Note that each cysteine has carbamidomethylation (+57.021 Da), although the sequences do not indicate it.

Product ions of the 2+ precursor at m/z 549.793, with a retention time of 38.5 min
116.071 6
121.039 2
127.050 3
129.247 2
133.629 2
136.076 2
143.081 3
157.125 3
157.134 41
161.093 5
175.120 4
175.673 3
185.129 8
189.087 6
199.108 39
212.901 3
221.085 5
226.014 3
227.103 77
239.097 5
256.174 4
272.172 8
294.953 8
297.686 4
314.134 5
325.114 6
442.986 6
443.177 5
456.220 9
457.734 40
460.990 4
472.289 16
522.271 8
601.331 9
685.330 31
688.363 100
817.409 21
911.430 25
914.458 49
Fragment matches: 175.120 y1 +R | 272.172 y2 +P | 472.289 y4 +SL | 601.331 y5 +E | 688.363 y6 +S | 817.409 y7 +E | 914.458 y8 +P | 457.734 y8^2 | 185.129 b2 +AL | 157.134 a2 | 199.108 int PE-CO | 227.103 int PE | 314.134 int PES | 443.177 int PESE
Match: ALPESESLPR
Certainty: 99%
Chemical formula: C47H79N13O17; Calculated monoisotopic mass: 1097.5717 Da; Matched intensity: 73%; Bond coverage: 7 of 9; Protein match: Melanoma-associated antigen C3 (MAGEC3, Q8TD91); Protein positions: 444-453; Protein's organism: Homo sapiens

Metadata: Sample organism: Homo sapiens. Acquired with HCD fragmentation.